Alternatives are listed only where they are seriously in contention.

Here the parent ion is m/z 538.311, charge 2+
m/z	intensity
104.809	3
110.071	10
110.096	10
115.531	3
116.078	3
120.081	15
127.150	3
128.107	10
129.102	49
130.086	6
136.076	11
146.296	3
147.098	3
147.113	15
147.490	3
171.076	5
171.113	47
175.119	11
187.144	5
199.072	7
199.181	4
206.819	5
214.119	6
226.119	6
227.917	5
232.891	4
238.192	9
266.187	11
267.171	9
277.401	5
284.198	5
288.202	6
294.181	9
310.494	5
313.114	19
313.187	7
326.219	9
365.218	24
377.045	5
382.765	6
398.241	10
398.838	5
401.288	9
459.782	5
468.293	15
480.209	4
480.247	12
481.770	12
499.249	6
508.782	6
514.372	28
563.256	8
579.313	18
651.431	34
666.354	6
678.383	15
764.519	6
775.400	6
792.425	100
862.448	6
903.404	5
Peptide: (ac)-LKNVVDAFK
Confidence: 0.50
Competing matches: LK(ac)NVVDAFK (0.40)
The fragments leave the site open.
Marked peaks (top candidate): 792.425 y7 | 129.102 y1-H2O | 365.218 y3 | 579.313 y5 | 147.113 y1 | 678.383 y6 | 120.081 immonium F | 480.247 y4 | 266.187 b2-H2O | 128.107 a1 | 398.241 b3 | 294.181 y2 | 267.171 b2-NH3 | 313.187 int. NVV | 130.086 y1-NH3 | 775.400 y7-NH3 | 284.198 b2

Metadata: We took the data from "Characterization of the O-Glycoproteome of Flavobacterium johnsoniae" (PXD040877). In terms of species, the sample is from Flavobacterium johnsoniae UW101. Experimental condition: strain: UW101; extract: SDS-PAGE gel bands, trypsin digest. Protein cleavage by trypsin. Measured on Orbitrap Fusion Lumos.